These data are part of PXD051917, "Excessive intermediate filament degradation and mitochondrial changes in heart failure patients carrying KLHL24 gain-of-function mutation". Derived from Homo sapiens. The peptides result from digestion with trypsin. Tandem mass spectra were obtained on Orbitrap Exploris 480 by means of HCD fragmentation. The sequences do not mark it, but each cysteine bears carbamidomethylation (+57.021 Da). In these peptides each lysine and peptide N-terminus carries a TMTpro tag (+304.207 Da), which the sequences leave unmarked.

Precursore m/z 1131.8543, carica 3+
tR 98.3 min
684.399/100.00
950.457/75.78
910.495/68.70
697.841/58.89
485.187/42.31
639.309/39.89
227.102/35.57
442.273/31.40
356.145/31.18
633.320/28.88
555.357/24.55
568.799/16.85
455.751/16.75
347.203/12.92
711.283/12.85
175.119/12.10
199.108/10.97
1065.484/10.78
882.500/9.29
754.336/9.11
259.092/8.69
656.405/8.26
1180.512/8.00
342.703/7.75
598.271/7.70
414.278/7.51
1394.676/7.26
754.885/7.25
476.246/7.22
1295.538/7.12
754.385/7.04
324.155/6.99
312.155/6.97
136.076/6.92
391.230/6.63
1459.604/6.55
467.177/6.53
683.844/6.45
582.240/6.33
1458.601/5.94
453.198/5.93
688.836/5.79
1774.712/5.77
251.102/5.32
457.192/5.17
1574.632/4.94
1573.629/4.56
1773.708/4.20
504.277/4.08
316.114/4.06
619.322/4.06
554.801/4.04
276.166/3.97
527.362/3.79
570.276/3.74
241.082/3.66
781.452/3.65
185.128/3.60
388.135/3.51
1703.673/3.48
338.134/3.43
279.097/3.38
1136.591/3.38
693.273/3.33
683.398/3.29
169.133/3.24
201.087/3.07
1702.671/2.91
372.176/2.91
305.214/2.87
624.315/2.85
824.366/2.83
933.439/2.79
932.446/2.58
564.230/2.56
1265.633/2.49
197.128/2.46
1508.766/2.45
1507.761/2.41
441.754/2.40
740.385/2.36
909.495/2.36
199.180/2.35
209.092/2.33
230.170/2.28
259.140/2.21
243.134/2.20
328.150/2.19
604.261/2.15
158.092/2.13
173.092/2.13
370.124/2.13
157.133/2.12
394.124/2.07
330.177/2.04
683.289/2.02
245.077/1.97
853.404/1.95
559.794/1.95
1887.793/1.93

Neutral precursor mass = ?
3392.541 Da, the result of (m/z minus 1.00728) times 3.

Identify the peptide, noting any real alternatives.
1. HLEPEPEEEIIAEDYDDDPVDYEATR (prob. 0.99)

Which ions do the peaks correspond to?
mz,ion
175.119,y1+ +R
276.166,y2+ +T
347.203,y3+ +A
476.246,y4+ +E
639.309,y5+ +Y
754.336,y6+ +D
853.404,y7+ +V
950.457,y8+ +P
1065.484,y9+ +D
1180.512,y10+ +D
1295.538,y11+ +D
1458.601,y12+ +Y
1573.629,y13+ +D
1702.671,y14+ +E
1773.708,y15+ +A
442.273,b1+ +H
555.357,b2+ +L
684.399,b3+ +E
342.703,b3++
781.452,b4+ +P
391.230,b4++
910.495,b5+ +E
455.751,b5++
504.277,b6++ +P
1136.591,b7+ +E
568.799,b7++
1265.633,b8+ +E
633.320,b8++
1394.676,b9+ +E
697.841,b9++
1507.761,b10+ +I
754.385,b10++
158.092,y1-NH3+
259.140,y2-NH3+
330.177,y3-NH3+
932.446,y8-H2O+
933.439,y8-NH3+
582.240,y10-NH3++
559.794,b7-H2O++
624.315,b8-H2O++
688.836,b9-H2O++
414.278,a1+
527.362,a2+
656.405,a3+
882.500,a5+
157.133,IA-CO internal
169.133,PV-CO internal
173.092,AT internal
185.128,IA internal
197.128,PV internal
199.108,EP-CO internal
201.087,AE internal
209.092,EP-H2O internal
227.102,EP internal
241.082,EE-H2O internal
243.134,LE internal
245.077,ED internal
251.102,DY-CO internal
259.092,EE internal
279.097,DY internal
312.155,DPV internal
316.114,AED internal
324.155,PEP internal
338.134,EPE-H2O internal
356.145,EPE internal
370.124,EEE-H2O internal
372.176,EEI internal
388.135,EEE internal
394.124,DYD internal
453.198,EPEP internal
485.187,EPEE internal
598.271,PEEEI internal
604.261,PVDYE internal
711.283,PEPEEE internal
136.076,imm. Y
305.214,whole tag
754.885,b10++ M+1
1459.604,y12+ M+1
1508.766,b10+ M+1
1574.632,y13+ M+1
1703.673,y14+ M+1
1774.712,y15+ M+1

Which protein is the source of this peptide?
Polyglutamine-binding protein 1 (PQBP1, O60828), residues 19 to 44.

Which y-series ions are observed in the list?
y1, y2, y3, y4, y5, y6, y7, y8, y9, y10, y11, y12, y13, y14 and y15.